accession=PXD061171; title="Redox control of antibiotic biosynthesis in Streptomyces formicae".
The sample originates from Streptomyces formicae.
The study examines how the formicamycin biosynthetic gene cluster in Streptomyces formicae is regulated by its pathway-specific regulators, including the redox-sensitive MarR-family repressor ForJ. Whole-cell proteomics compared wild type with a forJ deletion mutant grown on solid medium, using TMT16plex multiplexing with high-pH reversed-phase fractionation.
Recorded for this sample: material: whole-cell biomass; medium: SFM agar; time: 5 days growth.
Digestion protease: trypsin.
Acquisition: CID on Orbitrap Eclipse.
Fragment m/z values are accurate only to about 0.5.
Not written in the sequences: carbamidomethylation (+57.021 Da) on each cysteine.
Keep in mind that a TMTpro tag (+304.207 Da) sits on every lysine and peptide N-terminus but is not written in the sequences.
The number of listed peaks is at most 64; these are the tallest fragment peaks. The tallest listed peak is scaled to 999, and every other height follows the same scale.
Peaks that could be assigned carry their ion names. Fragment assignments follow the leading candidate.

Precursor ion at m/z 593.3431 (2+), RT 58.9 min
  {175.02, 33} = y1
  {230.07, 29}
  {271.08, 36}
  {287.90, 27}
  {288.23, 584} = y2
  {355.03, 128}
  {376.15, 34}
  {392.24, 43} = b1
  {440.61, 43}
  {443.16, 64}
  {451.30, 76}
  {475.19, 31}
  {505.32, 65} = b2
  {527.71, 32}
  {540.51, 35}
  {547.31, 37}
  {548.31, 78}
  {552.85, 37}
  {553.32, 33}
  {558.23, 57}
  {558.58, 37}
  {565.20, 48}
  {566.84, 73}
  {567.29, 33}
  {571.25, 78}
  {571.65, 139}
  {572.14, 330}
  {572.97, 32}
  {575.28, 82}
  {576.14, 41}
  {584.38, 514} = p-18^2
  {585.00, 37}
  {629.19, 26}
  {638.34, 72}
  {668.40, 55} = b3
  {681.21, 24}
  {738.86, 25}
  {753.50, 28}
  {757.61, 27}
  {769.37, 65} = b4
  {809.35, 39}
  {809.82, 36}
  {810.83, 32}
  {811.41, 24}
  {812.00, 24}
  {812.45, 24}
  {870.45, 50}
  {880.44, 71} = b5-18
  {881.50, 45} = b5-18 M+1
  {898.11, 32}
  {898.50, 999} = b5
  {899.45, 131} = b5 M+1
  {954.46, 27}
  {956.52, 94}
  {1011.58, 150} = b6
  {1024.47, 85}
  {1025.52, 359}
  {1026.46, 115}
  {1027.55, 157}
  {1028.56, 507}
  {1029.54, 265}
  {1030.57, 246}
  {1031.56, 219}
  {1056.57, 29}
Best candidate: SIYTEIR (0.99)
Mods: only the fixed ones; Elemental formula: C47[13C]7H89N11[15N]2O16; Error: -0.8 ppm; Bond coverage: 6 of 6; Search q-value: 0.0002; Stretches of unproven order: none